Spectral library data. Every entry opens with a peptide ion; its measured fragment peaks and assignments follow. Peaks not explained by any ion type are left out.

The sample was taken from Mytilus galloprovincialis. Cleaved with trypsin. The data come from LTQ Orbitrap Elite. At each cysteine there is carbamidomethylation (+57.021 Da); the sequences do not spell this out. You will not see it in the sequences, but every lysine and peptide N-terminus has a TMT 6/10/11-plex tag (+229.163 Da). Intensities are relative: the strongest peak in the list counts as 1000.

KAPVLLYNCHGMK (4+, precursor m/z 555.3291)
110.072 [959](imm. H) 133.043 [165](imm. C(cam)) 136.076 [540](imm. Y)
230.171 [1000](cleaved tag) 329.737 [96](b2++) 376.277 [363](y1)
507.318 [200](y2) 559.434 [67](a1) 564.340 [542](y3)
587.428 [77](b1) 679.435 [98](b8++) 701.401 [89](y4)
826.593 [265](a4) 854.588 [588](b4) 861.431 [53](y5)
967.674 [853](b5) 1080.751 [625](b6)
ID confidence: 0.99

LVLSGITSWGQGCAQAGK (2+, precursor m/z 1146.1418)
101.071 [13](imm. Q) 133.044 [17](imm. C(cam)) 159.093 [65](imm. W)
186.089 [28](int GQ) 200.104 [18](int AQ) 218.061 [26](int GC)
230.172 [1000](cleaved tag) 243.111 [24](int GQG) 258.147 [19](int LSG)
274.121 [15](int SW) 289.098 [17](int GCA) 315.261 [374](a1)
343.256 [718](b1) 359.195 [13](int SGIT) 376.278 [99](y1)
414.331 [153](a2) 417.158 [34](int QGCA) 433.300 [245](y2)
442.325 [555](b2) 504.337 [248](y3) 527.415 [53](a3)
555.410 [293](b3) 614.381 [18](y4-H2O) 614.447 [39](a4)
615.373 [45](y4-NH3) 624.429 [28](b4-H2O) 632.396 [137](y4)
642.442 [214](b4) 671.467 [32](a5) 681.454 [49](b5-H2O)
699.465 [349](b5) 703.433 [125](y5) 784.555 [129](a6)
812.549 [207](b6) 863.466 [55](y6) 885.600 [25](a7)
895.585 [23](b7-H2O) 913.598 [117](b7) 920.486 [169](y7)
972.633 [50](a8) 982.620 [80](b8-H2O) 1000.630 [101](b8)
1031.512 [27](y8-NH3) 1048.539 [17](y8) 1088.540 [17](y9-NH3)
1105.570 [180](y9) 1168.689 [20](b9-H2O) 1225.710 [16](b10-H2O)
1243.721 [14](b10) 1361.654 [16](y11-NH3)
ID confidence: 0.99

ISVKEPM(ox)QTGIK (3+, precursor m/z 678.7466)
230.170 [1000](cleaved tag) 315.259 [232](a1) 343.254 [167](b1)
376.276 [296](y1) 402.290 [28](a2) 430.286 [159](b2)
489.359 [58](y2) 501.359 [137](a3) 511.344 [22](b3-H2O)
529.353 [125](b3) 546.381 [408](y3) 556.857 [37](b6++)
647.429 [217](y4) 673.407 [68](int SVKE) 758.458 [95](y5-NH3)
775.488 [117](y5) 858.523 [197](y6-CH4SO) 858.614 [34](a4)
886.611 [141](b4) 955.577 [296](y7-CH4SO) 987.657 [262](a5)
1015.652 [352](b5) 1019.573 [20](y7) 1084.619 [105](y8-CH4SO)
1195.746 [95](b7-CH4SO) 1323.798 [51](b8-CH4SO) 1470.833 [27](b9-H2O)
1471.823 [40](b9-NH3) 1481.867 [80](b10-CH4SO) 1586.922 [29](y10-H2O)
1627.981 [82](y11-CH4SO) 1658.956 [29](b11)
ID confidence: 0.99